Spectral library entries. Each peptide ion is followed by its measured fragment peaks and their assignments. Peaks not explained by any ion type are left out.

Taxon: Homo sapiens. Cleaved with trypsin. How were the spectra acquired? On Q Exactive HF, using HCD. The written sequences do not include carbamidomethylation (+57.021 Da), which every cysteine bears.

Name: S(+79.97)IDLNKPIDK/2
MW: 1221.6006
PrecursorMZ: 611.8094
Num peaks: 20
129.103 7 y1-18
130.087 3 y1-17
147.113 6 y1
183.113 4 b2-98
253.095 2 a2
262.140 5 y2
298.140 11 b3-98
396.117 2 b3
414.253 4 y7^2+
471.767 10 y8^2+
472.277 10 y4
525.268 2 b5-98
528.310 3 y9^2+
562.820 100 precursor-98^2+
600.373 3 y5
714.416 6 y6
827.501 6 y7
863.500 2 b8-98
942.527 10 y8
978.527 2 b9-98
Est. probability: 99%

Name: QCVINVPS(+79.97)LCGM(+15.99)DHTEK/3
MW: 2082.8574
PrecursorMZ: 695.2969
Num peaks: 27
129.103 15 y1-18
147.113 19 y1
228.135 19 int(IN)
272.070 46 b2-17
289.097 28 b2
327.203 19 int(VIN)
370.155 9 b3-18
371.139 63 b3-17
388.165 13 b3
484.223 16 b4-17
514.263 11 y4
588.245 13 y10-98^2+
597.283 26 b5-18
615.293 9 b5
636.772 100 y11-98^2+
685.761 46 y11^2+
686.306 11 y12-98^2+
697.331 24 b6-17
714.363 7 b6
743.327 13 y13-98^2+
792.314 9 y13^2+
799.869 14 y14-98^2+
833.348 22 y7
848.857 7 y14^2+
993.379 22 y8
1272.537 44 y11-98
1370.515 7 y11
Est. probability: 99%

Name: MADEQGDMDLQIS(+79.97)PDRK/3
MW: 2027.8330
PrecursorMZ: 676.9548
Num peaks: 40
129.103 11 y1-18
147.113 9 y1
175.090 100 a2
187.072 13 int(AD)
203.085 57 b2
217.082 11 int(DE-28)
242.150 8 int(LQ)
245.077 29 int(DE)
301.114 7 int(QGD)
303.215 26 y2
316.114 12 int(ADE)
318.112 43 b3
349.203 9 y6-98^2+
373.136 9 int(DEQ)
447.155 19 b4
469.775 12 y8-98^2+
515.295 37 y4
527.289 8 y9-98^2+
584.317 22 y5-98
592.810 9 y10-98^2+
678.834 45 y12-98^2+
679.335 51 y12-98^2+ M+1
682.292 19 y5
697.401 31 y6-98
727.822 17 y12^2+
742.864 20 y13-98^2+
743.364 27 y13-98^2+ M+1
783.339 15 y13-17^2+
795.376 10 y6
807.383 12 y14-98^2+
807.885 22 y14-98^2+ M+1
825.458 18 y7-98
864.898 44 y15-98^2+
900.417 37 y16-98^2+
900.918 60 y16-98^2+ M+1
913.886 12 y15^2+
914.388 26 y15^2+ M+1
938.544 14 y8-98
949.403 13 y16^2+
949.906 21 y16^2+ M+1
Est. probability: 99%

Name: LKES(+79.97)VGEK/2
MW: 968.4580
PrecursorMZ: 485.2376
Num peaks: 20
129.103 100 y1-18
130.086 9 y1-17
147.113 17 y1
242.187 11 b2
258.145 3 y2-18
333.177 7 y3
371.229 4 b3
379.706 20 y7-98^2+
420.181 3 y7-17^2+
428.695 25 y7^2+
432.246 6 y4
436.248 71 precursor-98^2+
476.232 3 precursor-18^2+
501.267 5 y5-98
630.310 57 y6-98
710.276 4 y6-18
725.384 5 b7-98
728.288 10 y6
758.405 8 y7-98
856.381 6 y7
Est. probability: 99%

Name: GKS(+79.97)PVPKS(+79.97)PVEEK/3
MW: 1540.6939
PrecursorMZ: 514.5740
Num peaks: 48
129.103 97 y1-18
130.087 11 y1-17
147.113 17 y1
168.114 8 b2-18
169.098 6 b2-17
169.134 19 int(PV-28)
186.124 76 b2
197.129 14 int(PV)
226.155 47 int(PK)
255.146 18 b3-98
258.145 20 y2-18
276.156 31 y2
301.164 16 y5^2+
335.674 30 y6-98^2+
338.711 4 b7-98^2+
353.123 14 b3
364.127 14 int(S(+79.97)PV)
387.188 12 y3-18
387.700 6 b7^2+
405.199 11 y3
422.210 18 b8-98^2+
448.249 33 y8-98^2+
451.267 55 b5-98
455.214 4 int(PVEE)
471.199 4 b8^2+
481.914 97 precursor-98^3+
488.235 4 y8-18^2+
497.237 100 y8^2+
504.267 5 y4
521.249 9 a5
546.310 9 y10-98^2+
548.320 5 b6-98
549.244 31 b5
584.793 9 b11-98^2+
589.276 4 int(PVPKS(+79.97))
595.298 18 y10^2+
601.320 57 y5
629.809 35 y11-98^2+
633.782 5 b11^2+
649.313 4 b12-98^2+
670.342 33 y6-98
676.415 9 b7-98
678.798 8 y11^2+
718.318 6 int(PKS(+79.97)PVE)
768.319 11 y6
774.392 14 b7
895.490 14 y8-98
993.467 27 y8
Est. probability: 99%